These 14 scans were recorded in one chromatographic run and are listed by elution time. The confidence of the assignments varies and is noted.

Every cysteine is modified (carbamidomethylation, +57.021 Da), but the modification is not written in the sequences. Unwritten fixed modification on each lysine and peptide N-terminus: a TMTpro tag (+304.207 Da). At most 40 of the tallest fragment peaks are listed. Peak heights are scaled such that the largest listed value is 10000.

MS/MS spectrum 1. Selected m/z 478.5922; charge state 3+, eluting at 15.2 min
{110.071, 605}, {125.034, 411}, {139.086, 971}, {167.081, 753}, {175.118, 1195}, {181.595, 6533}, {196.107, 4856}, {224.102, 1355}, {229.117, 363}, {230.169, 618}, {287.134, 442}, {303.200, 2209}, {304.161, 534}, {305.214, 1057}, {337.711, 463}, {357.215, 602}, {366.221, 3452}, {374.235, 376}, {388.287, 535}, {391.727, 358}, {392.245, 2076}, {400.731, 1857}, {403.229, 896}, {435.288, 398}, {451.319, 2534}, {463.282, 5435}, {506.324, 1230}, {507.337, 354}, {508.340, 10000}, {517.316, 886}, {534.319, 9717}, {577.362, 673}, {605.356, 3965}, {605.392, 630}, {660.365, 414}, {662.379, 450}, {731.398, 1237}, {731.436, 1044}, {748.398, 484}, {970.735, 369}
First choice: SAAAGS[Phospho]PGK (confident)
Precursor mass error: -1.7 ppm
Backbone bonds with an ion: 8 of 8
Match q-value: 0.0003
Marked peaks: 303.200 = y3++; 305.214 = cleaved tag; 337.711 = y4-H3PO4++; 366.221 = y5-H3PO4++; 392.245 = b1+; 435.288 = a2+; 451.319 = y1+; 463.282 = b2+; 506.324 = a3+; 508.340 = y2+; 534.319 = b3+; 577.362 = a4+; 605.356 = b4+; 605.392 = y3+; 662.379 = b5+; 731.398 = b6-H3PO4+; 731.436 = y5-H3PO4+

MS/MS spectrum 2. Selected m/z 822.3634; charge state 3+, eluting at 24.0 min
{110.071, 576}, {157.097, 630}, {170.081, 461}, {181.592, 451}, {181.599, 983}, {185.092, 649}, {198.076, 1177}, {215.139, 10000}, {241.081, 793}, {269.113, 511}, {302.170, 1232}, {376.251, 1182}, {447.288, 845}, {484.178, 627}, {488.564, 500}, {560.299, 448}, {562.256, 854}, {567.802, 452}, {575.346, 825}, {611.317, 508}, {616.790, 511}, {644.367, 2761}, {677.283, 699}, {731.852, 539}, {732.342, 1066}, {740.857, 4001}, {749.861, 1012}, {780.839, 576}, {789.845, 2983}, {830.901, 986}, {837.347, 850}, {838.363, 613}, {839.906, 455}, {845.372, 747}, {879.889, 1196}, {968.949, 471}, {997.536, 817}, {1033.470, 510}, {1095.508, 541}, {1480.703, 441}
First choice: AAQS[Phospho]PQQHSSGDPTEEESPV (confident)
Precursor mass error: -1.3 ppm
Backbone bonds with an ion: 8 of 19
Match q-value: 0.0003
Marked peaks: 110.071 = imm H; 157.097 = int(SP-CO); 185.092 = int(SP); 215.139 = y2+; 302.170 = y3+; 376.251 = b1+; 447.288 = b2+; 567.802 = b8-H3PO4++; 575.346 = b3+; 611.317 = b9-H3PO4++; 616.790 = b8++; 644.367 = b4-H3PO4+; 740.857 = b12-H3PO4++; 780.839 = b12-H2O++; 789.845 = b12++; 839.906 = b14-H3PO4++; 879.889 = b14-H2O++; 968.949 = b16-H3PO4++; 997.536 = b7-H3PO4+; 1033.470 = b17-H3PO4++; 1095.508 = b7+; 1480.703 = b12-H3PO4+

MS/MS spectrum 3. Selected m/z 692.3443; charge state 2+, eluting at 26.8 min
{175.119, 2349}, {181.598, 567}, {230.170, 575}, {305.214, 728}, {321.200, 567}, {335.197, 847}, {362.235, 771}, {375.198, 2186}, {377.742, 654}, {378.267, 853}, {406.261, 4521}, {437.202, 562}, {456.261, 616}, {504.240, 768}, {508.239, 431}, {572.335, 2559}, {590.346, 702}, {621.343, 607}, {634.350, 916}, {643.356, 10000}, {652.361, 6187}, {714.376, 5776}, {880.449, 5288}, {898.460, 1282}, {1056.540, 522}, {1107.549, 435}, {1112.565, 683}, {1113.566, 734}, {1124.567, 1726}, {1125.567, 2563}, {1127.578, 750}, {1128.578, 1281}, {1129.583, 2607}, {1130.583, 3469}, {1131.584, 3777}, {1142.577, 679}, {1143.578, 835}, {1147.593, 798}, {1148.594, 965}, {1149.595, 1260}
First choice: TPS[Phospho]PIEAER (probable) or T[Phospho]PSPIEAER (unlikely)
The site of the modification is ambiguous.
Precursor mass error: -2.0 ppm
Backbone bonds with an ion: 5 of 8
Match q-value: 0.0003
Marked peaks (best match): 175.119 = y1+; 305.214 = cleaved tag; 375.198 = y3+; 378.267 = a1+; 406.261 = b1+; 504.240 = y4+; 572.335 = b3-H3PO4+; 643.356 = precursor-H3PO4++; 714.376 = y6+; 880.449 = b5+

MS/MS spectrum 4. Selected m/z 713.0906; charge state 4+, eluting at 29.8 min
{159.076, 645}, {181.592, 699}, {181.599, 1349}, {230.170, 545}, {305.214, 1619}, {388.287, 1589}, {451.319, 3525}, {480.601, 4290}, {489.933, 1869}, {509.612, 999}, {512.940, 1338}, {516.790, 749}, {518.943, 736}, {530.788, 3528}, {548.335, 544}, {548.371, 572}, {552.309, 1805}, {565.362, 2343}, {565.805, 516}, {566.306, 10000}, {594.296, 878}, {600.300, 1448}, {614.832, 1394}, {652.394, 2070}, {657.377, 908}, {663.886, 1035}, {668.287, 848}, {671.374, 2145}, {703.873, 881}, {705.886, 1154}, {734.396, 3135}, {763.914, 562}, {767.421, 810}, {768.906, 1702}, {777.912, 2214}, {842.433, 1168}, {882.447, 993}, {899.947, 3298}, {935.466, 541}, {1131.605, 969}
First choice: TARPNSEAPLS[Phospho]GSEDADDSNK (probable)
Precursor mass error: -1.4 ppm
Backbone bonds with an ion: 9 of 20
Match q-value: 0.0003
Marked peaks: 305.214 = cleaved tag; 451.319 = y1+; 530.788 = b7++; 548.335 = y2-NH3+; 565.362 = y2+; 566.306 = b8++; 614.832 = b9++; 652.394 = y3+; 671.374 = b10++; 705.886 = b11-H3PO4++; 734.396 = b12-H3PO4++; 767.421 = y4+; 777.912 = b13-H3PO4++; 842.433 = b14-H3PO4++; 882.447 = y5+; 899.947 = b15-H3PO4++; 935.466 = y6-H2O+; 1131.605 = b8+

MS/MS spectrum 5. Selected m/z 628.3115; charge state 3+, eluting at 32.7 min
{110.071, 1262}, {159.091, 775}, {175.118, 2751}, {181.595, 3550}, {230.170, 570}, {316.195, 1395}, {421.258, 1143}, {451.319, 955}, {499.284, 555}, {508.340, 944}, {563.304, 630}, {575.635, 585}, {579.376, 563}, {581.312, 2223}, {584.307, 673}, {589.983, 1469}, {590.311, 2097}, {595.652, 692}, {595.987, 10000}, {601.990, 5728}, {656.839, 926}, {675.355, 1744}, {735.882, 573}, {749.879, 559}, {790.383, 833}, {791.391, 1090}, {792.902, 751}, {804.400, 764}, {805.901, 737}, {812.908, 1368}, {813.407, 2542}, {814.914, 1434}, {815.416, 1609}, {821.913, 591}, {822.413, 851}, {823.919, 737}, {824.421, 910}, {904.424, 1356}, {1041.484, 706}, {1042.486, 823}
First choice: RTS[Phospho]LHNDNSWIR (likely) or RT[Phospho]SLHNDNSWIR (unlikely)
The site of the modification is ambiguous.
Marked peaks (best match): 110.071 = imm H; 159.091 = imm W; 175.118 = y1+; 316.195 = b3-H3PO4++; 595.652 = precursor-H3PO4+++; 675.355 = y5+; 790.383 = y6+; 904.424 = y7+; 1041.484 = y8+; 1042.486 = y8+ 13C

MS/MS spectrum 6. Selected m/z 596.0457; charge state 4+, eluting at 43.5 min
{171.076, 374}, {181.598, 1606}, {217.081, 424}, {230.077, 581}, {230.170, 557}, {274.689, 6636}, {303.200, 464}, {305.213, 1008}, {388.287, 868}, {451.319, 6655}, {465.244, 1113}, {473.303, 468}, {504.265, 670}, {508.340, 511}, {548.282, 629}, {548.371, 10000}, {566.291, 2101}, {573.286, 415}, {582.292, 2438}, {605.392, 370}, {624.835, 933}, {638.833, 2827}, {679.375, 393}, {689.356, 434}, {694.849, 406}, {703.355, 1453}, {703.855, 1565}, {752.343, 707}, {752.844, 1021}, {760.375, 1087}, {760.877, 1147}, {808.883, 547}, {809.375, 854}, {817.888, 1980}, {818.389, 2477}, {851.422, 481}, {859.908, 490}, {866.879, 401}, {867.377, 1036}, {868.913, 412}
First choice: CTLGDRSS[Phospho]LENDTPK (possible) or CTLGDRS[Phospho]SLENDTPK (possible)
The site of the modification is ambiguous.
Marked peaks (best match): 217.081 = int(DT); 230.077 = int(ND); 274.689 = y2++; 305.213 = cleaved tag; 451.319 = y1+; 465.244 = b1+; 504.265 = b6++; 548.282 = b2-H2O+; 548.371 = y2+; 566.291 = b2+; 582.292 = b8-H3PO4++; 638.833 = b9-H3PO4++; 679.375 = b3+; 703.355 = b10-H3PO4++; 703.855 = b10-H3PO4++ 13C; 752.343 = b10++; 752.844 = b10++ 13C; 760.375 = b11-H3PO4++; 760.877 = b11-H3PO4++ 13C; 817.888 = b12-H3PO4++; 818.389 = b12-H3PO4++ 13C; 851.422 = b5+; 866.879 = b12++

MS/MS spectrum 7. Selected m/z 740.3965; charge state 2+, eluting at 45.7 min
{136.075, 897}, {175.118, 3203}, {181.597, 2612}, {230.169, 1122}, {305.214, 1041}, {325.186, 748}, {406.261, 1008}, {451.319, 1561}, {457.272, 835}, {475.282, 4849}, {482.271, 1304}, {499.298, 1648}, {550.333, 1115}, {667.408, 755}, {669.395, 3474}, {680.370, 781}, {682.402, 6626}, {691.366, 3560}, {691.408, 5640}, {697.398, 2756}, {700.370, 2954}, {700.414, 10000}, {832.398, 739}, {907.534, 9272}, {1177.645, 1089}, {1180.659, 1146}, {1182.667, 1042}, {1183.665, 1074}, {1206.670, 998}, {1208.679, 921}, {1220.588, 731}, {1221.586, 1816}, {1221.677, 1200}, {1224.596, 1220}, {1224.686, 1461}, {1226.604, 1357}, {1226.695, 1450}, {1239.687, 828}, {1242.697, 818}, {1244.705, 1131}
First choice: TS[Phospho]PLPTPVQR (confident)
Precursor mass error: -2.3 ppm
Backbone bonds with an ion: 5 of 9
Marked peaks: 175.118 = y1+; 305.214 = cleaved tag; 325.186 = int(PVQ); 406.261 = b1+; 475.282 = b2-H3PO4+; 482.271 = y4-NH3+; 499.298 = y4+; 680.370 = y6-NH3+; 691.408 = precursor-H3PO4++; 697.398 = y6+; 907.534 = y8+

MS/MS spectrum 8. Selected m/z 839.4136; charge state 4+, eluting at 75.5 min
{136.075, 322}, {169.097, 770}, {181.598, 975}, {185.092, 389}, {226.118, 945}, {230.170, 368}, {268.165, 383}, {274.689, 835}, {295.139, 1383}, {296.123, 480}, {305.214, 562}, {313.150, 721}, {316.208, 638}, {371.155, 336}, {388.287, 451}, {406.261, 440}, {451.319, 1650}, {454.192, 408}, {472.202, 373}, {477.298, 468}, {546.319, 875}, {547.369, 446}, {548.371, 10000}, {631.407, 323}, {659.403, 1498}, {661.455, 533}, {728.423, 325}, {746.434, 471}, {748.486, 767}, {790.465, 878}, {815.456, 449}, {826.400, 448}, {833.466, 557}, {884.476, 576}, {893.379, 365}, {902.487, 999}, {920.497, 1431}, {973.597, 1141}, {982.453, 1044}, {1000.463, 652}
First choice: TAS[Phospho]ISSSPSEGTPAVGSYGCTPQSLPK (probable)
Precursor mass error: -2.8 ppm
Backbone bonds with an ion: 7 of 26
Marked peaks: 136.075 = imm Y; 169.097 = int(PA); 185.092 = int(SP); 226.118 = int(PQ); 268.165 = int(PAV); 274.689 = y2++; 295.139 = int(PQS-H2O); 305.214 = cleaved tag; 313.150 = int(PQS); 371.155 = int(PSEG); 406.261 = b1+; 451.319 = y1+; 472.202 = int(PSEGT); 477.298 = b2+; 546.319 = b3-H3PO4+; 548.371 = y2+; 659.403 = b4-H3PO4+; 661.455 = y3+; 746.434 = b5-H3PO4+; 748.486 = y4+; 826.400 = b5-H2O+; 833.466 = b6-H3PO4+; 920.497 = b7-H3PO4+; 973.597 = y6+; 1000.463 = b7-H2O+

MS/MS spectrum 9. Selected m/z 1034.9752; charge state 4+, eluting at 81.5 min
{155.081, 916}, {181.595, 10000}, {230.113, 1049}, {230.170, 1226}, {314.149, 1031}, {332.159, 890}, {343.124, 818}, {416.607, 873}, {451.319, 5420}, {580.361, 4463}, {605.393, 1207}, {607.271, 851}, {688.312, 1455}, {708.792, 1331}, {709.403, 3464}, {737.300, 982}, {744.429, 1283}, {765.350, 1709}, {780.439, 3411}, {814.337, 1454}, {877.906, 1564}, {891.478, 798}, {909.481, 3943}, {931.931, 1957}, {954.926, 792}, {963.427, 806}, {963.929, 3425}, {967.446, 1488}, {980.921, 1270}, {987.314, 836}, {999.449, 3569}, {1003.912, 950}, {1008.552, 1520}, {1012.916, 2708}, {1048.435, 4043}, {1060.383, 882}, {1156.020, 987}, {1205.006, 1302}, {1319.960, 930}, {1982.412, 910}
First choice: RGPEGEGS[Phospho]M[Oxidation]DGPGPQGDAPSFLSDSATQVEAEEK (probable)
Precursor mass error: -2.4 ppm
Backbone bonds with an ion: 12 of 33
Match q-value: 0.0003
Marked peaks: 155.081 = int(GP); 230.113 = int(TQ); 314.149 = int(PSF-H2O); 332.159 = int(PSF); 451.319 = y1+; 580.361 = y2+; 688.312 = b11-H3PO4++; 708.792 = b10++; 709.403 = y3+; 737.300 = b11++; 744.429 = b4+; 765.350 = b13-H3PO4++; 780.439 = y4+; 814.337 = b13++; 877.906 = b15-H3PO4++; 891.478 = y5-H2O+; 909.481 = y5+; 963.929 = b17-H3PO4++; 999.449 = b18-H3PO4++; 1003.912 = b17-H2O++; 1008.552 = y6+; 1012.916 = b17++; 1048.435 = b18++; 1205.006 = b21-H2O++

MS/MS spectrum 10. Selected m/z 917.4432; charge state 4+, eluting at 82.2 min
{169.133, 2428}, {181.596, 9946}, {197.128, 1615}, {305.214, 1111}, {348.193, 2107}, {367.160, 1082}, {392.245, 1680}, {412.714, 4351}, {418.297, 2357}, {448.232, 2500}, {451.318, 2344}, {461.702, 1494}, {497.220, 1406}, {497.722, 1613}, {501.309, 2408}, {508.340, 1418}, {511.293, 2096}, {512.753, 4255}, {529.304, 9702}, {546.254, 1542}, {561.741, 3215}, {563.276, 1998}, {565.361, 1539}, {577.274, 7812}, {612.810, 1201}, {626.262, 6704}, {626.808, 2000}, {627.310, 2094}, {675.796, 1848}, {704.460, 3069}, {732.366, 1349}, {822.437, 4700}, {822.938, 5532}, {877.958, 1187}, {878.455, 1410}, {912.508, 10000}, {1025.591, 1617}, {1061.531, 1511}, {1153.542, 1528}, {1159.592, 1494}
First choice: SHPS[Phospho]EAEEVPVSFDQPPEGTHLPSYNK (confident)
Precursor mass error: -2.7 ppm
Backbone bonds with an ion: 12 of 26
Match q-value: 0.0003
Marked peaks: 169.133 = int(VP-CO); 197.128 = int(VP); 305.214 = cleaved tag; 348.193 = b4-H3PO4++; 392.245 = b1+; 412.714 = b5-H3PO4++; 448.232 = b6-H3PO4++; 451.318 = y1+; 461.702 = b5++; 497.220 = b6++; 497.722 = b6++ 13C; 501.309 = a2+; 511.293 = b2-H2O+; 512.753 = b7-H3PO4++; 529.304 = b2+; 546.254 = int(PVSFD); 561.741 = b7++; 565.361 = y2+; 577.274 = b8-H3PO4++; 626.262 = b8++; 626.808 = b9-H3PO4++; 627.310 = b9-H3PO4++ 13C; 675.796 = b9++; 822.437 = y12++; 822.938 = y12++ 13C; 877.958 = y13-NH3++; 878.455 = y13-NH3++ 13C; 912.508 = y5+; 1025.591 = y6+; 1153.542 = b8-H3PO4+

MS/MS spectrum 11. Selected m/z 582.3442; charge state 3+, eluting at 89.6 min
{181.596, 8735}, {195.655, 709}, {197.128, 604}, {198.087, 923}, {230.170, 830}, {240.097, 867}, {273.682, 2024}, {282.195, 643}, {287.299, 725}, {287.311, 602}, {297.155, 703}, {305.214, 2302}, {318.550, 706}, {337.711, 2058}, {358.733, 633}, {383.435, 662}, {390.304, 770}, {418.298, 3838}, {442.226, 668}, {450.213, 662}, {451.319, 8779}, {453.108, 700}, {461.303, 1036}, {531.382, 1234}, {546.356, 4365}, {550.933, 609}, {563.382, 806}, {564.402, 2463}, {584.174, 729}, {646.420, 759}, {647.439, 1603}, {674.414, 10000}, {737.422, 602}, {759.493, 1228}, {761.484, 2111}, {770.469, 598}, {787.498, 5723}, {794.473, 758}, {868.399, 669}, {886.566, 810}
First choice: IQQLVNT[Phospho]LK (confident)
Precursor mass error: -2.1 ppm
Backbone bonds with an ion: 7 of 8
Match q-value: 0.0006
Marked peaks: 305.214 = cleaved tag; 390.304 = a1+; 418.298 = b1+; 451.319 = y1+; 546.356 = b2+; 564.402 = y2+; 646.420 = a3+; 647.439 = y3-H3PO4+; 674.414 = b3+; 761.484 = y4-H3PO4+; 770.469 = b4-NH3+; 787.498 = b4+; 886.566 = b5+

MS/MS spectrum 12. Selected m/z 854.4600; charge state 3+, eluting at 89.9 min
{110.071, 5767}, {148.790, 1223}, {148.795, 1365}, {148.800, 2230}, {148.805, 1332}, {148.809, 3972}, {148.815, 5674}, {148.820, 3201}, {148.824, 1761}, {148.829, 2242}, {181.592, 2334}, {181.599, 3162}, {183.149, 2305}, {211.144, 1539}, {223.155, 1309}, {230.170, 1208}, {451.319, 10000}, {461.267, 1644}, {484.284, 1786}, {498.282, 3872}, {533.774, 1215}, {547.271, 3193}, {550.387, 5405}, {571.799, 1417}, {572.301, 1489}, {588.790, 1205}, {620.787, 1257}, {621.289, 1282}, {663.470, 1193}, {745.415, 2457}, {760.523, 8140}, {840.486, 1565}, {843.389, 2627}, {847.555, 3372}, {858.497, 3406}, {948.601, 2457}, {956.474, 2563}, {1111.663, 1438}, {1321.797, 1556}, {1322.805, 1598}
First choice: S[Phospho]SQGVLHM[Oxidation]PLYTSPIVK (possible) or SS[Phospho]QGVLHM[Oxidation]PLYTSPIVK (possible)
The site of the modification is ambiguous.
Marked peaks (best match): 110.071 = imm H; 183.149 = int(PL-CO); 211.144 = int(PL); 451.319 = y1+; 461.267 = b2-H3PO4+; 498.282 = b7-H3PO4++; 547.271 = b7++; 550.387 = y2+; 571.799 = b8-H3PO4++; 572.301 = b8-H3PO4++ 13C; 620.787 = b8++; 621.289 = b8++ 13C; 663.470 = y3+; 745.415 = b5-H3PO4+; 760.523 = y4+; 843.389 = b5+; 847.555 = y5+; 858.497 = b6-H3PO4+; 948.601 = y6+; 956.474 = b6+; 1111.663 = y7+; 1321.797 = y9+; 1322.805 = y9+ 13C

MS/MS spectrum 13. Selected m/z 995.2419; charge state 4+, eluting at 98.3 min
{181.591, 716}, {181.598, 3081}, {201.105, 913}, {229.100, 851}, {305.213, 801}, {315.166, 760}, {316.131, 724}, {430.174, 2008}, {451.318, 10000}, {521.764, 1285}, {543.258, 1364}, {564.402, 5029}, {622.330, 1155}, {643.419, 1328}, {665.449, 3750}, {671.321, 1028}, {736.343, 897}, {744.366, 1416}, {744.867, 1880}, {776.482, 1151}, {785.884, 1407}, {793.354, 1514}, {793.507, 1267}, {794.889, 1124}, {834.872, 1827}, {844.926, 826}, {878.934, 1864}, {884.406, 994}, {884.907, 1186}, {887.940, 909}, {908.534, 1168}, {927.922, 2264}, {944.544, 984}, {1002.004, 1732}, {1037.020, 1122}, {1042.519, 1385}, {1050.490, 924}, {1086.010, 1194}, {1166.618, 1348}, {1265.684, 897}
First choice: RLS[Phospho]ATEPSDEDTVSLNAPMSNIVEEDQTIK (likely) or RLSAT[Phospho]EPSDEDTVSLNAPMSNIVEEDQTIK (unlikely)
The site of the modification is ambiguous.
Marked peaks (best match): 201.105 = int(PM-CO); 229.100 = int(PM); 305.213 = cleaved tag; 315.166 = int(SLN); 316.131 = int(PMS); 430.174 = int(PMSN); 451.318 = y1+; 521.764 = b6++; 543.258 = int(PMSNI); 564.402 = y2+; 622.330 = b9-H3PO4++; 643.419 = b3-H3PO4+; 665.449 = y3+; 671.321 = b9++; 744.366 = b11-H3PO4++; 744.867 = b11-H3PO4++ 13C; 776.482 = y4-NH3+; 793.354 = b11++; 793.507 = y4+; 794.889 = b12-H3PO4++; 834.872 = b12-H2O++; 884.406 = b13-H2O++; 884.907 = b13-NH3++; 887.940 = b14-H3PO4++; 908.534 = y5+; 927.922 = b14-H2O++; 944.544 = b6-H3PO4+; 1037.020 = b17-H3PO4++; 1042.519 = b6+; 1050.490 = b16++; 1086.010 = b17++; 1166.618 = y7+; 1265.684 = y8+

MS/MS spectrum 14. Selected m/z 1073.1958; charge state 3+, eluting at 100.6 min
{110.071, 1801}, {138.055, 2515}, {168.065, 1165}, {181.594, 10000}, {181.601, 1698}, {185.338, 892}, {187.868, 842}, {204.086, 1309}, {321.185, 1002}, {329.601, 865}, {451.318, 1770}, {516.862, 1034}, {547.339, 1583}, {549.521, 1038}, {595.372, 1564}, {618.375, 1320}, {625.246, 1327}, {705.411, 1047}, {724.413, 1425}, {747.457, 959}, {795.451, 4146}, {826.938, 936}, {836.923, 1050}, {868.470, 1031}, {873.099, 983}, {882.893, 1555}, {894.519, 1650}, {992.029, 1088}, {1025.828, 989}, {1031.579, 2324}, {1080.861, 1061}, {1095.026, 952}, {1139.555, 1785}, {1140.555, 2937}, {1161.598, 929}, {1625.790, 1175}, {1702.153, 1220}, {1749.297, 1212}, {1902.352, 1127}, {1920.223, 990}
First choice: LEASYSDS[Phospho]PPGEEDLLVHVAEGSK (likely) or LEASYS[Phospho]DSPPGEEDLLVHVAEGSK (unlikely)
The site of the modification is ambiguous.
Marked peaks (best match): 110.071 = imm H; 451.318 = y1+; 547.339 = b2+; 595.372 = y3+; 618.375 = b3+; 625.246 = int(PPGEED); 705.411 = b4+; 724.413 = y4+; 795.451 = y5+; 868.470 = b5+; 894.519 = y6+; 1031.579 = y7+; 1139.555 = b8-H3PO4+

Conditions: The origin of the sample is Mus musculus. Sample conditions: strain: Collaborative Cross strains (mixed in multiplex); material: heart; treatment: fasted 6 hours; extract: Fe-NTA phosphopeptide enrichment; multiplexed samples: male and female mice of 58 Collaborative Cross strains plus pooled reference. Peptides were generated by digestion with trypsin. Ions fragmented via HCD.